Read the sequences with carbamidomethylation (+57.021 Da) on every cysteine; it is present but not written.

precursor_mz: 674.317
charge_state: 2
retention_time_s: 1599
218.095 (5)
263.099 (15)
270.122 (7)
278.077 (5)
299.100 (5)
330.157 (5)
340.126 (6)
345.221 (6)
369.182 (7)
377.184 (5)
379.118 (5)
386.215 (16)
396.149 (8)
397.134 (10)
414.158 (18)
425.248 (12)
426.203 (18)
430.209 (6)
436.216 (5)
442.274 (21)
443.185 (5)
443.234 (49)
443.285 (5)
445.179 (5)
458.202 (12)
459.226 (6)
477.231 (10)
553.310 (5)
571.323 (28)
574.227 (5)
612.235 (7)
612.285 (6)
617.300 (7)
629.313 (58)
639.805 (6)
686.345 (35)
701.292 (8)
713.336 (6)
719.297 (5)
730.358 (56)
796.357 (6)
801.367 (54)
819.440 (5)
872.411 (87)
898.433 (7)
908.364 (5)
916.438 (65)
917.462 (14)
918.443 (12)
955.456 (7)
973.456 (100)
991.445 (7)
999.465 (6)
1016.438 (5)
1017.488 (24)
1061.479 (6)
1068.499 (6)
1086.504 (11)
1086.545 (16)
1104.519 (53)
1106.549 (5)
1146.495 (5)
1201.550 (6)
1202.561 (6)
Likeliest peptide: DQSTWTWGPGGR, 90%
Explained intensity: 38% | Bond coverage: 7 of 11 | Protein: Protein-arginine deiminase type-4 (Padi4, Q9Z183) | Species: Mus musculus | Observed mass: 1346.619 Da | Residues whose order the peaks leave open: D1-Q2, P9-R12
Identified fragments: y_4 at 386.215; y_5 at 443.234; y_6 at 629.313; y_7 at 730.358; y_8 at 916.438; y_9 at 1017.488; y_10 at 1104.519; b_6 at 719.297; y_4-NH3 at 369.182; y_6-NH3 at 612.285; y_7-NH3 at 713.336; y_8-H2O at 898.433; y_10-H2O at 1086.504; b_4-H2O at 414.158; b_6-H2O at 701.292

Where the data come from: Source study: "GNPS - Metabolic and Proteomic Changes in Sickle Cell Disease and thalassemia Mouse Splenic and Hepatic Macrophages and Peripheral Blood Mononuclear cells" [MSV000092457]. Origin (species): Mus musculus. Conditions of this sample: material: spleen macrophages; health: beta-thalassemia; genotype: Hbbth3/+ (heterozygous beta1/beta2 globin deletion). Protease: trypsin. Spectrometer: timsTOF Pro 2.